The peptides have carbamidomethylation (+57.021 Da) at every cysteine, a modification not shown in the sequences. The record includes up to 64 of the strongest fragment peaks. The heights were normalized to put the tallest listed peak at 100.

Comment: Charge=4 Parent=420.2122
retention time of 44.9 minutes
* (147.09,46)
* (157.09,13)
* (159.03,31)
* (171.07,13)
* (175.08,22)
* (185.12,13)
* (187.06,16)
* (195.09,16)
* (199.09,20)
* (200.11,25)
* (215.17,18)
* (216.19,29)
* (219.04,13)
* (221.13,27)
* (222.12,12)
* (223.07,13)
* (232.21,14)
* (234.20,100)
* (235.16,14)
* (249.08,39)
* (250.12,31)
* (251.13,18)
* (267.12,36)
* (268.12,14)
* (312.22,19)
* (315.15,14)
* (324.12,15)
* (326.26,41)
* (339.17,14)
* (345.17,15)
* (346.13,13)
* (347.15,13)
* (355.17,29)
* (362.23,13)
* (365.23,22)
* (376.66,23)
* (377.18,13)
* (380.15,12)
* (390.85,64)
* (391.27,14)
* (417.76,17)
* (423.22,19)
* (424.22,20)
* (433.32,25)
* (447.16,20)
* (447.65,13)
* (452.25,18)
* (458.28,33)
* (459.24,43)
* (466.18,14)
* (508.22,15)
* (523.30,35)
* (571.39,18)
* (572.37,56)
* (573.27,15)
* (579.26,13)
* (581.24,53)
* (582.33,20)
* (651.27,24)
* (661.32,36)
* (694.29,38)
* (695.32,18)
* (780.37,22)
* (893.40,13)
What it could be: {"AKDAAGHELVYTGMSK": 0.99}
Mods: none
Calculated monoisotopic mass: 1676.8192 Da
Share of listed intensity explained: 28%
Bonds covered: 9 of 15
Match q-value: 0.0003
From protein: Leucine--tRNA ligase (leuS, Q8XBN8)
Residues: 604-619
Precursor neutral mass: 1676.820 Da
Assigned peaks: y1+ 147.09 | b2+ 200.11 | y2+ 234.20 | b3+ 315.15 | b7++ 326.26 | y3+ 365.23 | b8++ 390.85 | b9++ 447.16 | y5+ 523.30 | b7+ 651.27 | b8+ 780.37 | b9+ 893.40

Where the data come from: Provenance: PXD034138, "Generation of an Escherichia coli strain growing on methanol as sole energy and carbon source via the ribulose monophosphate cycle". The sample was obtained from Escherichia coli. The sample: material: cells. Proteins were digested with trypsin. Data were collected on Orbitrap Fusion Lumos. Fragment m/z values are accurate only to about 0.5.